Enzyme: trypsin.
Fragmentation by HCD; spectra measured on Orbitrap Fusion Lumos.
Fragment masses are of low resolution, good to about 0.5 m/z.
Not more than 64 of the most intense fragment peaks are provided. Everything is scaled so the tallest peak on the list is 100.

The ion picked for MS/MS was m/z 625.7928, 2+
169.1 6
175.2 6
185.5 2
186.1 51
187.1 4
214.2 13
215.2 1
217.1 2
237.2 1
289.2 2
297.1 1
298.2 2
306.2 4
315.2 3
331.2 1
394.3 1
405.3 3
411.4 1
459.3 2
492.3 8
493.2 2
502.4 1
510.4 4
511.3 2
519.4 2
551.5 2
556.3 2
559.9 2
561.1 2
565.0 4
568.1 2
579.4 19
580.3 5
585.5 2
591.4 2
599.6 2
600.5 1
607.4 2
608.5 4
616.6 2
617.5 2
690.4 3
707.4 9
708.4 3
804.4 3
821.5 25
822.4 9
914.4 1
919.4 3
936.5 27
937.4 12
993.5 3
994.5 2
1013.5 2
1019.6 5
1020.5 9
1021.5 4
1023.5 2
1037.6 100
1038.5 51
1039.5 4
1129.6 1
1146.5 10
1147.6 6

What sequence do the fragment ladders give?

The uncharged mass of the precursor at m/z 625.7928 (2+) is 1249.571 Da.

The y ions, taken from the C-terminus, build up from water plus a proton (19.018):
y1 175.2: +156.2 = R
y2 306.2: +131.0 = M
y3 405.3: +99.1 = V
y4 492.3: +87.0 = S
y5 579.4: +87.1 = S
y6 707.4: +128.0 = K/Q
y7 821.5: +114.1 = N
y8 936.5: +115.0 = D
y9 1037.6: +101.1 = T
Subtract the last y ion from the whole peptide (MH+): 213.0 = a gap that may be G + R, or N + V (this step gives no order)

b series | from N-terminus | start H+ (1.007):
b2 214.2: +213.2 = a gap that may be G + R, or N + V (this step gives no order)
b3 315.2: +101.0 = T

So far the sequence reads <gap 213.2>TDN(K/Q)SSVMR, with masses in place of the unread parts.

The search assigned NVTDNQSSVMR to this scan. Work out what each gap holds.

NV accounts for the 213.2 gap (calc. 213.111).
The whole peptide comes to 1249.572 Da, against 1249.571 measured.

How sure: 0.99
Peaks accounted for:
1037.6,y(9)
186.1,a(2)
1038.5,y(9) iso1
936.5,y(8)
821.5,y(7)
579.4,y(5)
214.2,b(2)
937.4,y(8) iso1
707.4,y(6)
1020.5,y(9)-NH3
822.4,y(7) iso1
492.3,y(4)
175.2,y(1)
580.3,y(5) iso1
1019.6,y(9)-H2O
306.2,y(2)
1021.5,y(9)-NH3 iso1
510.4,y(9)-H2O(2+)
690.4,y(6)-NH3
315.2,b(3)
804.4,y(7)-NH3
405.3,y(3)
919.4,y(8)-NH3
708.4,y(6) iso1
493.2,y(4) iso1